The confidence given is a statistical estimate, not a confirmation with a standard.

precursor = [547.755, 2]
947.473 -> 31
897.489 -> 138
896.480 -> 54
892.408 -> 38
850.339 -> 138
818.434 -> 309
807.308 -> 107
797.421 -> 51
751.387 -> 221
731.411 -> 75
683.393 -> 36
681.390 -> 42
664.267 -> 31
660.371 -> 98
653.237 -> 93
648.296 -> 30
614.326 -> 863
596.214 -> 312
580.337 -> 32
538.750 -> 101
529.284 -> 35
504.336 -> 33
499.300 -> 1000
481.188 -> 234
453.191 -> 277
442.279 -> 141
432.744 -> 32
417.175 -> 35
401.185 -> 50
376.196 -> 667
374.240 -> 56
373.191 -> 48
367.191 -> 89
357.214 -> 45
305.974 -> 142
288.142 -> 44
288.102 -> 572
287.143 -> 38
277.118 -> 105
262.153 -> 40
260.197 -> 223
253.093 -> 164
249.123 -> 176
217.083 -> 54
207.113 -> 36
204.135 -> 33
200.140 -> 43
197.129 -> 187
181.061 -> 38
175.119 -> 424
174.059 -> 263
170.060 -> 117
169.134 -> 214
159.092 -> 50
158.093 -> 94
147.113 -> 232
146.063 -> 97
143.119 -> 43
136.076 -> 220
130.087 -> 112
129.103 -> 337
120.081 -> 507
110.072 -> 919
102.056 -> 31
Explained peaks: Imm-H 110.072 | y1-NH3 158.093 | y1 175.119 | int HD 253.093 | y7-H2O++ 367.191 | y7++ 376.196 | y8++ 432.744 | y4 442.279 | a4 453.191 | b4 481.188 | y5 499.300 | precursor-H2O++ 538.750 | b5 596.214 | y6 614.326 | b6 653.237 | y7 751.387 | b8 807.308
Putative IDs:
  C[Pyro-carbamidomethyl]SIHDGPGIR, probability 75%

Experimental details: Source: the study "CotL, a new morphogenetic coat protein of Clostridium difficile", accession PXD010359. Species sampled: Clostridioides difficile 630. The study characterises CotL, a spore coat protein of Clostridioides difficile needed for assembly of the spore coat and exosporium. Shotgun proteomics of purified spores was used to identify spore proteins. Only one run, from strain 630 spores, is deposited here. Conditions of this sample: strain: 630; material: spores; extract: total spore proteins, urea 8 M. Proteolysis: trypsin. For these measurements the instrument was Q Exactive HF and fragmentation was done by HCD.